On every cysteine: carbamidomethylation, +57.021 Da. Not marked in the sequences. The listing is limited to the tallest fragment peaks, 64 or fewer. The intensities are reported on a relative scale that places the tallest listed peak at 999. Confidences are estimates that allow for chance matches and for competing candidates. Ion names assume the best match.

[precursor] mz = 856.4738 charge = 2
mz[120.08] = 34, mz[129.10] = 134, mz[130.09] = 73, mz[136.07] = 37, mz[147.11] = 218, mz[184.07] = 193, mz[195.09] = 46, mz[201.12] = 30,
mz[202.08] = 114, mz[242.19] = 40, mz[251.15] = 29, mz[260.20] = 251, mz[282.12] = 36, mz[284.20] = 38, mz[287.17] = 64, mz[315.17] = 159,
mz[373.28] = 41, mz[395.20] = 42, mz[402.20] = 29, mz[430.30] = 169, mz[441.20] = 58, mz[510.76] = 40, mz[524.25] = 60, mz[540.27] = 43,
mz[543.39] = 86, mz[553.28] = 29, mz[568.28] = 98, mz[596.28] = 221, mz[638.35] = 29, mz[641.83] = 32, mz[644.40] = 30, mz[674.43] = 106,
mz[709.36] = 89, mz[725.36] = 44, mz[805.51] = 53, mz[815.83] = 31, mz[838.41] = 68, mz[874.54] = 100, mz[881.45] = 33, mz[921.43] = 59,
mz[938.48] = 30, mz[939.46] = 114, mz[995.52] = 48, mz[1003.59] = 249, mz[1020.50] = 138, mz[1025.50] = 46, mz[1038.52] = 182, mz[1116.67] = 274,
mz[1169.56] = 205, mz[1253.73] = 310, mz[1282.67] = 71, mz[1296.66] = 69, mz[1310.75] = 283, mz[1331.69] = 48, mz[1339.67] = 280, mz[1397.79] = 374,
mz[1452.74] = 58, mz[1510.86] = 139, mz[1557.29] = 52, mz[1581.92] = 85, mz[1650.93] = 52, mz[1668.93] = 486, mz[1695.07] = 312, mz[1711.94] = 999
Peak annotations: y1 +K 147.11 | y2 +L 260.20 | y3 +I 373.28 | y5 +VA 543.39 | b12 1169.56 | b14 +VA 1339.67 | b15 +I 1452.74 | y1-H2O 129.10 | y1-NH3 130.09 | b8-H2O 709.36 | b9-H2O 838.41 | a3 242.19
Plausible peptides: {"GLVEGVDGEVVDVAILK": 0.60}

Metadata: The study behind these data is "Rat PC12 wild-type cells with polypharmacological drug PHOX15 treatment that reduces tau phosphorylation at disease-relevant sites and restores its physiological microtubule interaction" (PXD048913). Biological source: Rattus norvegicus. The protease used was trypsin. The experiment used Q Exactive as its mass spectrometer.